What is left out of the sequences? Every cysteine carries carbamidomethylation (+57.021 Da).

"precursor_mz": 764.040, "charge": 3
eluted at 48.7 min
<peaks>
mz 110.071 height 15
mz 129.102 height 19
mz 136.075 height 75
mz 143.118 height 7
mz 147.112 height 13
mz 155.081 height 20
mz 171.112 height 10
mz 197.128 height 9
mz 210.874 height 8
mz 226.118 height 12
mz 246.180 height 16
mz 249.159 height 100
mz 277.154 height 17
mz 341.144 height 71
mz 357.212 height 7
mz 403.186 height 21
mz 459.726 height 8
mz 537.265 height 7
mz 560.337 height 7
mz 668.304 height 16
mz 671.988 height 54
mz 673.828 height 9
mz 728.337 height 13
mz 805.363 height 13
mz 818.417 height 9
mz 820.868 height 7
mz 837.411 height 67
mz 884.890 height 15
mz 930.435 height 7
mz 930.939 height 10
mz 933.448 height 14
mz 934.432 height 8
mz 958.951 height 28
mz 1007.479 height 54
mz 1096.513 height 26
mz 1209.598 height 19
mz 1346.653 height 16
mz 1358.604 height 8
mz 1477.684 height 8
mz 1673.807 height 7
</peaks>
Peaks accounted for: {"147.112": "y(1) +K", "246.180": "y(2) +V", "560.337": "y(5) +GKE", "818.417": "y(7) +EE", "933.448": "y(8) +D", "1096.513": "y(9) +Y", "1209.598": "y(10) +L", "1346.653": "y(11) +H", "673.828": "y(11)^2", "1477.684": "y(12) +M", "1673.807": "y(14) +PV", "837.411": "y(14)^2", "930.435": "y(16)^2 +AD", "958.951": "y(17)^2 +G", "1007.479": "y(18)^2 +P", "671.988": "y(18)^3", "277.154": "b(2) +YI", "129.102": "y(1)-H2O", "357.212": "y(3)-H2O", "249.159": "a(2)", "155.081": "int(PG)", "197.128": "int(PV)", "226.118": "int(PGA)", "341.144": "int(PGAD)", "537.265": "int(PGADPV)", "110.071": "Imm-H", "136.075": "Imm-Y", "930.939": "y(16)^2 13C"}
Interpretation: YIPGADPVMHLYDEEGKEVK - confident, 99%
PTMs: none
Calculated monoisotopic mass: 2289.0987 Da
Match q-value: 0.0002
Protein: Glutamic acid-rich protein-like (LOC116308865, A0A6P8J654)

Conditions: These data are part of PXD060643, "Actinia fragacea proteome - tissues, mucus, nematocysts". The origin of the sample is Actinia fragacea. Experimental condition: extract: SDT buffer protein extract, trypsin digest. The proteins had been digested by trypsin. Data acquired on Q Exactive HF.